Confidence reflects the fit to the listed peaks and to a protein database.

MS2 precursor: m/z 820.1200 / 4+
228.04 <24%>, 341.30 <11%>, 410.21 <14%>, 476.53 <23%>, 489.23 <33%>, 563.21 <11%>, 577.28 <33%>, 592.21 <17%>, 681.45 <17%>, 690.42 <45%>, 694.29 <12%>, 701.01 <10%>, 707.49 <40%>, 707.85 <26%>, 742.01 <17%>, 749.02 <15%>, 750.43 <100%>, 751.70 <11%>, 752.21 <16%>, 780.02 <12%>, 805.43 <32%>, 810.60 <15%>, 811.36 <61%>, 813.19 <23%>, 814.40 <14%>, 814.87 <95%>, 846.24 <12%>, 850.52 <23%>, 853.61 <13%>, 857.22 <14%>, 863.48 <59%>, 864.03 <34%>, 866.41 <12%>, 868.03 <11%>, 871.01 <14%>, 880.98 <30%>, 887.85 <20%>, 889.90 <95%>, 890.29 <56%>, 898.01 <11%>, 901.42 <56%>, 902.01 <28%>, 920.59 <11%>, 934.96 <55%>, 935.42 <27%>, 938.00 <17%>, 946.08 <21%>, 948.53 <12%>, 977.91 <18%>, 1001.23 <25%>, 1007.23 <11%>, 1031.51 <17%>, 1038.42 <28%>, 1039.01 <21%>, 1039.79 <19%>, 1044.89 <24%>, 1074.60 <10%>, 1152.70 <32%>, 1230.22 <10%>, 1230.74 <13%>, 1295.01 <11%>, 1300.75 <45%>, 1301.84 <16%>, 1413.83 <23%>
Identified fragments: 750.43 is y14++, 889.90 is b15++, 863.48 is b23+++, 901.42 is b24+++, 934.96 is b25+++, 690.42 is y6, 577.28 is y5, 880.98 is b15-H2O++, 946.08 is y17++, 1039.01 is y19++ or y28+++, 977.91 is b26+++, 410.21 is y7++, 694.29 is b12++, 780.02 is y21+++, 948.53 is y8, 751.70 is b13++, 1295.01 is b23++, 1230.22 is b22++
Plausible peptides:
- YSHYDGMSMEADDYLPKPASAEEITESLK (confident)
Theoretical neutral mass: 3276.4479 Da
Error: +0.9 ppm
Matched intensity: 36%
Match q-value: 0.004
Source protein: Response regulatory domain-containing protein (DSCW_42080, A0A5K7ZAQ4)
Order not fixed by the main ion series: Y1-S8, M9-D12, Y14-L15, P16-A21, S27-K29

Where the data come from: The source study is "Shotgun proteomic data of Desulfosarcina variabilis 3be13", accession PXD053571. Derived from Desulfosarcina variabilis str. Montpellier. Proteolysis: trypsin. Measured on Bruker Daltonics amaZon series. Fragment m/z values are accurate only to about 0.5.